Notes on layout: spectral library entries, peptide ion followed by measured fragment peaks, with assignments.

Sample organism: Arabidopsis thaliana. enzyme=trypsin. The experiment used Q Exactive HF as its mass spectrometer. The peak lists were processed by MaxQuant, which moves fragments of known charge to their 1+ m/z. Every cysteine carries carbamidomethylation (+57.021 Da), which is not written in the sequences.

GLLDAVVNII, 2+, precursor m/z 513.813
[72.081]=6 <V immonium> | [83.511]=2 | [86.097]=100 <L/I immonium> | [87.056]=7 <N immonium> | [89.060]=6 | [132.102]=34 <y1>
[133.086]=5 | [143.118]=26 <a2> | [147.112]=3 | [171.113]=19 <b2> | [172.133]=2 | [177.112]=2
[178.053]=9 | [185.165]=3 | [187.132]=2 | [200.139]=9 <internal NI-CO> | [214.118]=14 <internal VN> | [215.128]=8
[228.134]=9 <internal NI> | [229.117]=2 <internal LD> | [241.177]=7 | [245.186]=9 <y2> | [267.119]=2 | [282.180]=2
[284.197]=3 <b3> | [286.139]=8 <internal DAV> | [295.113]=5 | [295.150]=5 | [299.147]=13 | [309.215]=2
[313.185]=3 <internal VVN> | [327.197]=4 | [327.227]=4 | [355.256]=2 | [357.176]=3 | [367.136]=8
[384.220]=2 | [385.205]=3 <internal DAVV> | [399.224]=9 <b4> | [442.263]=2 <a5> | [453.266]=2 | [456.245]=5
[470.258]=5 <b5> | [480.279]=3 | [495.088]=2 | [496.072]=4 | [498.290]=3 | [524.302]=3
[541.335]=3 <a6> | [551.314]=2 <b6-H2O> | [555.308]=2 | [569.330]=13 <b6> | [595.303]=2 | [612.332]=6
[627.291]=2 | [666.339]=2 | [668.397]=5 <b7> | [683.364]=2 | [725.404]=2 | [765.406]=2 <b8-NH3>
[782.427]=3 | [801.395]=4 | [848.178]=11 | [1008.194]=10
Assignment confidence: 0.99

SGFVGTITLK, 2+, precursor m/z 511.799
[72.081]=10 <V immonium> | [74.061]=3 <T immonium> | [84.045]=3 | [84.081]=5 <K-NH3 immonium> | [86.097]=32 <L/I immonium> | [87.056]=1
[101.071]=5 | [102.055]=4 | [110.072]=5 | [120.081]=78 <F immonium> | [129.102]=9 <y1-H2O> | [130.086]=4 <y1-NH3>
[136.076]=7 | [143.118]=5 | [145.061]=4 <b2> | [147.113]=10 <y1> | [159.092]=2 | [171.113]=1
[173.128]=100 | [175.119]=6 | [185.164]=1 | [187.108]=1 | [191.117]=16 | [199.180]=3
[200.139]=6 | [201.123]=35 | [219.113]=14 | [219.148]=8 | [228.134]=3 | [235.108]=2
[240.134]=1 <internal VGT-H2O> | [246.181]=5 | [247.107]=5 | [247.143]=2 | [258.144]=18 <internal VGT> | [260.197]=4 <y2>
[292.129]=20 <b3> | [321.159]=2 | [342.128]=5 | [343.235]=3 <y3-H2O> | [361.244]=4 <y3> | [373.210]=1 <internal GTIT>
[413.165]=4 | [431.177]=1 | [434.259]=2 | [490.249]=3 | [523.308]=1 | [547.338]=3
[589.316]=3 | [632.287]=1 | [632.397]=30 <y6> | [645.336]=1 | [650.362]=8 | [651.364]=19
[676.348]=12 | [731.466]=14 <y7> | [733.445]=6 | [764.441]=3 | [795.404]=5 | [804.480]=11
[820.468]=7 | [821.469]=42 | [823.417]=17 | [875.519]=4
Assignment confidence: 0.99